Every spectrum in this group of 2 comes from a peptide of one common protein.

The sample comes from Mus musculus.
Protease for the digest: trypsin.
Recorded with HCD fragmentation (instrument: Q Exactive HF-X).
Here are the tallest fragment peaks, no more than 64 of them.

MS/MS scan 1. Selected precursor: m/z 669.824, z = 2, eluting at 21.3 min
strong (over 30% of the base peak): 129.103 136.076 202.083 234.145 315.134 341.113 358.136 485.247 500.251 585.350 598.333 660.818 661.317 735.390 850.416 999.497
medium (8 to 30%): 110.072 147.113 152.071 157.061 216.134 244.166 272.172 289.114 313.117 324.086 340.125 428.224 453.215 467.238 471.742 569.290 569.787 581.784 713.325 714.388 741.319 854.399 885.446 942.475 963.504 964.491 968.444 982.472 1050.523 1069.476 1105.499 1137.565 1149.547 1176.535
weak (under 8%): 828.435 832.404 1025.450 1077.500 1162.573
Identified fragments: [(147.113, "y1 +K"), (234.145, "y2 +S"), (428.224, "y4 +GH"), (485.247, "y5 +G"), (598.333, "y6 +L"), (735.390, "y7 +H"), (850.416, "y8 +D"), (963.504, "y9 +I"), (1050.523, "y10 +S"), (1137.565, "y11 +S"), (569.290, "y11++"), (202.083, "b2 +SN"), (289.114, "b3 +S"), (741.319, "b7"), (854.399, "b8 +L"), (968.444, "b10 +GG"), (1105.499, "b11 +H"), (129.103, "y1-H2O"), (216.134, "y2-H2O"), (467.238, "y5-H2O"), (832.404, "y8-H2O"), (358.136, "b4-H2O"), (713.325, "a7"), (660.818, "parent-H2O++"), (661.317, "parent-NH3++"), (110.072, "Imm-H")]
Ranked matches:
1. SNSSIDHLGGHSK [confident, 99%]

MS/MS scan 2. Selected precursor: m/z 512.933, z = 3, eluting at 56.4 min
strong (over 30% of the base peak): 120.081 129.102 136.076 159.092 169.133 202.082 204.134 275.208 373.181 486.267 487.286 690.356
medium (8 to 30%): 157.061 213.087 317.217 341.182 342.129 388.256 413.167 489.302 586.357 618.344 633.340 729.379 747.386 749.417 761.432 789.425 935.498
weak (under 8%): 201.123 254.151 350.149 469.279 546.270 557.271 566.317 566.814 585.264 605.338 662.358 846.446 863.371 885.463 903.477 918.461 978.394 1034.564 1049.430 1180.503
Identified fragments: [(275.208, "y2 +KK"), (487.286, "y4 +PD"), (586.357, "y5 +V"), (749.417, "y6 +Y"), (935.498, "y7 +W"), (1034.564, "y8 +V"), (566.317, "y9++ +P"), (202.082, "b2 +SN"), (129.102, "y1-H2O"), (469.279, "y4-H2O"), (918.461, "y7-NH3"), (585.264, "b6-NH3"), (213.087, "int. PD"), (254.151, "int. GPV"), (341.182, "int. PDK"), (350.149, "int. WY"), (546.270, "int. PVWY"), (120.081, "Imm-F"), (136.076, "Imm-Y"), (159.092, "Imm-W"), (566.814, "y9++ 13C")]
Ranked matches:
1. SNFGPVWYVPDKK [confident, 99%]

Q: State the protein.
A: Protein Shroom2 (Shroom2, A2ALU4).

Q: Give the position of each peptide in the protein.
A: SNSSIDHLGGHSK (198-210), SNFGPVWYVPDKK (302-314).

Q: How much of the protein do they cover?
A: 2% of the protein: 26 of 1481 residues.